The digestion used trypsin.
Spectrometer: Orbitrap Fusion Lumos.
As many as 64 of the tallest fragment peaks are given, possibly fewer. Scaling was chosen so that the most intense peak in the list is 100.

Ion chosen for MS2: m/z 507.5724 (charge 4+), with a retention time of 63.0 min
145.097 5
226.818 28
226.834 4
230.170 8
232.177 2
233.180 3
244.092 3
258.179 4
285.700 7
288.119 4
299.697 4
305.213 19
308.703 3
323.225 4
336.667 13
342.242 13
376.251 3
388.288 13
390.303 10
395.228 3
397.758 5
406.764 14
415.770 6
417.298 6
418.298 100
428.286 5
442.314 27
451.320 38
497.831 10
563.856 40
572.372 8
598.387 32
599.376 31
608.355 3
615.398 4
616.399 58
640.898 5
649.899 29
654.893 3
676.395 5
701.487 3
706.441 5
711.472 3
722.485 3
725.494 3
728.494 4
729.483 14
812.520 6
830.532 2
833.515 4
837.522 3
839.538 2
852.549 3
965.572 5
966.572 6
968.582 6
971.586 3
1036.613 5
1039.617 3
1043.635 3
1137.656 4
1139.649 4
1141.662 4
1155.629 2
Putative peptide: (+304.21)-LPTLTADQK(+304.21)K(+304.21)
Match confidence: near certain, 99%
Precursor error: -0.2 ppm
Share of listed intensity explained: 65%
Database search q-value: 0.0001
Measured neutral mass: 2026.260 Da
Stretches of unproven order: P2-T3, D7-Q8
Marked peaks: 451.320 -> y1; 442.314 -> y2^2+; 563.856 -> y4^2+; 599.376 -> y5^2+; 649.899 -> y6^2+; 706.441 -> y7^2+; 418.298 -> b1; 616.399 -> b3; 729.483 -> b4; 830.532 -> b5; 497.831 -> y3-NH3^2+; 640.898 -> y6-H2O^2+; 598.387 -> b3-H2O; 711.472 -> b4-H2O; 812.520 -> b5-H2O; 390.303 -> a1; 701.487 -> a4; 244.092 -> DQ internal; 288.119 -> TAD internal; 676.395 -> DQK(+304.21) internal; 305.213 -> tag ion